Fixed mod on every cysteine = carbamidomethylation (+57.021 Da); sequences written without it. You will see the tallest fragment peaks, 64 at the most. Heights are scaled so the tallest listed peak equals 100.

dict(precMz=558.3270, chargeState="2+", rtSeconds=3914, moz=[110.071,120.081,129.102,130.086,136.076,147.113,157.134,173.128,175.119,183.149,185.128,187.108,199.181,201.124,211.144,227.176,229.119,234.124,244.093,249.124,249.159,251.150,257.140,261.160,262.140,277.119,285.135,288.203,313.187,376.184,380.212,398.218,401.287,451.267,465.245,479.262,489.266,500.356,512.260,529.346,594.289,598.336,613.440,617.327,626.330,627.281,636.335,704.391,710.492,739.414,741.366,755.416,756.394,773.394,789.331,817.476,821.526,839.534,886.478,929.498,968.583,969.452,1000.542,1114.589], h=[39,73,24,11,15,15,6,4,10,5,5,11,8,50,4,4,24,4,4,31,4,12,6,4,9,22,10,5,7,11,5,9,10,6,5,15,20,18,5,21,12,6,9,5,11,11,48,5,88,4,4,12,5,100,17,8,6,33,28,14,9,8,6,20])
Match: FEEPIVILR, 99%
Elemental formula: C53H86N12O14 | Monoisotopic mass: 1114.6386 Da | Share of listed intensity explained: 31% | Precursor neutral mass: 1114.639 Da | Stretches of unproven order: none
Labelled peaks:
* 175.119 = y1
* 288.203 = y2
* 401.287 = y3
* 500.356 = y4
* 613.440 = y5
* 710.492 = y6
* 839.534 = y7
* 968.583 = y8
* 277.119 = b2
* 821.526 = y7-H2O
* 249.124 = a2
* 120.081 = immonium F
Probably mixed in: DLLHFLNDK (2+, m/z 557.80): y1 147.113, b2 229.119, y2 262.140, y3 376.184, b4 479.262, y4 489.266, b5 626.330, y5 636.335, b6 739.414, y6 773.394, y7 886.478

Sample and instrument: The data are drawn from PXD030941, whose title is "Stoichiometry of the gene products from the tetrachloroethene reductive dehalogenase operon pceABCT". Protein digestion was performed with trypsin. The mass spectrometer was Orbitrap Exploris 480.